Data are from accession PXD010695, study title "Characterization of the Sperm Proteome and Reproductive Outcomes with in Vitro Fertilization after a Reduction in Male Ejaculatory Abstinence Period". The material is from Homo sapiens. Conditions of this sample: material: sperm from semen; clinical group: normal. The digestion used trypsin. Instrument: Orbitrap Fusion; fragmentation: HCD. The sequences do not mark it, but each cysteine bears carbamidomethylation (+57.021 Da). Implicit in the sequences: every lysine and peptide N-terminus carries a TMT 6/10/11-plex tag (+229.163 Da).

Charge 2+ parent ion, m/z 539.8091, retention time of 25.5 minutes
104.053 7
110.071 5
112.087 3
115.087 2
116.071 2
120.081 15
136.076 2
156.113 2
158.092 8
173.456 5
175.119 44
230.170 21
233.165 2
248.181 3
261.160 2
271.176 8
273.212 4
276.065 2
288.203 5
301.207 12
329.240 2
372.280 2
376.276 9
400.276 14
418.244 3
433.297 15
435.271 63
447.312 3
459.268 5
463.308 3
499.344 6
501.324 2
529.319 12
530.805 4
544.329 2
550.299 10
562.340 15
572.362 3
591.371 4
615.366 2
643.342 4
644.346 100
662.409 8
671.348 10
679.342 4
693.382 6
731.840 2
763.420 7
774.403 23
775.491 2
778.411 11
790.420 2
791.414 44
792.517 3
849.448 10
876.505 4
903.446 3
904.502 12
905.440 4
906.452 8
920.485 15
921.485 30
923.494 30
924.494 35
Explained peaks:
644.35: b4
435.27: y3
175.12: y1
791.41: b5
230.17: tag ion
120.08: immonium F
400.28: b2
904.50: b6
301.21: b1
529.32: b3
778.41: y6
550.30: y4
271.18: y2-17
158.09: y1-17
763.42: a5
288.20: y2
679.34: y5
530.81: precursor-18^2
273.21: a1
876.51: a6
112.09: immonium R-17
418.24: y3-17
233.17: int. FL-28
501.32: a3
372.28: a2
261.16: int. FL
Candidates, best first:
- AVEDFLR: 0.99
Mods: only the fixed ones; Calculated mass: 1077.6021 Da; Protein: Presequence protease, mitochondrial (PITRM1, Q5JRX3); Species: Homo sapiens; Neutral mass: 1077.604 Da